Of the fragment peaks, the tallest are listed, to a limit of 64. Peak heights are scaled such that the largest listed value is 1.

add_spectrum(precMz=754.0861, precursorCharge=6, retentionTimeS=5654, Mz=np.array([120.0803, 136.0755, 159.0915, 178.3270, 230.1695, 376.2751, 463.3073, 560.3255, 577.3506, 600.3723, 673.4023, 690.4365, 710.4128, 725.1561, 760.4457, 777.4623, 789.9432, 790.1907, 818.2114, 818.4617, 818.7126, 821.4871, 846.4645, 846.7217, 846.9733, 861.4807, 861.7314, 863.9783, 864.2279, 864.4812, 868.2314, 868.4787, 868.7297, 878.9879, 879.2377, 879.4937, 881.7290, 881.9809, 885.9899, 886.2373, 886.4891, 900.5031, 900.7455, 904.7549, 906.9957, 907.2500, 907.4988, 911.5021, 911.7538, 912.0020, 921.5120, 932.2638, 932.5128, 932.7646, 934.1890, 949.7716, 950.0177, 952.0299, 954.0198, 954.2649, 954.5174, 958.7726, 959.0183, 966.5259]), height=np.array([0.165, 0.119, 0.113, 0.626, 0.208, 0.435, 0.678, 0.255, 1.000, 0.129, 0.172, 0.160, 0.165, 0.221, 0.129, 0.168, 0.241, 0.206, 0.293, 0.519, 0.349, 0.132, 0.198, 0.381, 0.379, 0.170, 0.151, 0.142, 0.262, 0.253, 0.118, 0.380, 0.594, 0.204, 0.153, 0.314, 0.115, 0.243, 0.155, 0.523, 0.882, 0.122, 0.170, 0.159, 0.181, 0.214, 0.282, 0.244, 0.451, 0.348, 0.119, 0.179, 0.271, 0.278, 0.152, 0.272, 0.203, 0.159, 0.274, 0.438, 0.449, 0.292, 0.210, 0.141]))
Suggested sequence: (tmt)-ALEK(tmt)GIEILTDMSRPVELSDRETLLNSATTSLNSK(tmt)
Confidence: 90%
Could also be: none
Mods: a TMT 6/10/11-plex tag on the N-terminus, a TMT 6/10/11-plex tag on K4 and a TMT 6/10/11-plex tag on K35 | Precursor mass error: -2.1 ppm | Backbone bonds with an ion: 9 of 34 | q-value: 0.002 | Measured neutral mass: 4518.473 Da
Ion assignments: y1 at 376.2751, y2 at 463.3073, y3 at 577.3506, y4 at 690.4365, y5 at 777.4623, y13 2+ at 789.9432, y15 2+ at 932.5128, b7 2+ at 600.3723, b11 2+ at 821.4871, y3-NH3 at 560.3255, y4-NH3 at 673.4023, y5-NH3 at 760.4457, y6-NH3 at 861.4807, b13-H2O 2+ at 921.5120, tag ion at 230.1695

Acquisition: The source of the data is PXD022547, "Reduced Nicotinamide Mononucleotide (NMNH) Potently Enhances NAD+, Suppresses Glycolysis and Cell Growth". Biological source: Homo sapiens. The sample: material: cultured cells. Protease: trypsin. The mass spectrometer used was Orbitrap Fusion Lumos, with HCD as the fragmentation method.